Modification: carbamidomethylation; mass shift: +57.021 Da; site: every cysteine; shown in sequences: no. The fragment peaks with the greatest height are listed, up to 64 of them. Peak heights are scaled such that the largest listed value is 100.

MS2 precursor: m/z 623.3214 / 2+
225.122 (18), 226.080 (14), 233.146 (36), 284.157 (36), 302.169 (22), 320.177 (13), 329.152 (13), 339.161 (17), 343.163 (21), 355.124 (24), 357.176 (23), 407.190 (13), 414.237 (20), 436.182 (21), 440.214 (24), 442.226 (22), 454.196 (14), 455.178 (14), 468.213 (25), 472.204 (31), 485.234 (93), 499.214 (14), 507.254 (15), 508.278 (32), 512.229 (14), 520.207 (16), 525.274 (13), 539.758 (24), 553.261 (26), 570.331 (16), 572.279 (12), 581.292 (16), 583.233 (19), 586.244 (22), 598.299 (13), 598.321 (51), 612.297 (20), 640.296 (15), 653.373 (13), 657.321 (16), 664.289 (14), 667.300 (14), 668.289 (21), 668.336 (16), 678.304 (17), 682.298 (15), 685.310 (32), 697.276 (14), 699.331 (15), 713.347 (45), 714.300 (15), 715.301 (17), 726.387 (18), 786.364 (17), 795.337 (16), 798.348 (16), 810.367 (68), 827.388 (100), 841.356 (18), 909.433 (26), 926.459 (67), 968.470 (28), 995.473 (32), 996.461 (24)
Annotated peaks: b2-17 = 225.122; y2 = 233.146; y3-18 = 302.169; y3 = 320.177; b3-17 = 339.161; int LDN = 343.163; int NEL = 357.176; int LDNV = 442.226; b4-17 = 468.213; int NELD = 472.204; b4 = 485.234; b5-17 = 581.292; b5 = 598.321; b6 = 713.347; b7-17 = 810.367; b7 = 827.388; b8-17 = 909.433; b8 = 926.459; b9-18 = 995.473; b9-17 = 996.461
Likeliest peptide: LQNELDNVSTL
Est. probability: 0.99
Lower-ranked matches: none close
PTMs: none | Monoisotopic mass: 1244.6248 Da | Organism: Homo sapiens | Measured neutral mass: 1244.628 Da | Cleavage: one end was not made by the enzyme | Stretches of unproven order: L1-E4, T10-L11

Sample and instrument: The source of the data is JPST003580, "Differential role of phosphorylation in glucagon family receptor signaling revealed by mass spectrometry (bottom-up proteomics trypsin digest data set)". The sample was sourced from Homo sapiens. Experimental condition: strain: FreeStyle 293-F; material: cells; treatment: vehicle (DMSO); time: 10 min. Enzyme: trypsin.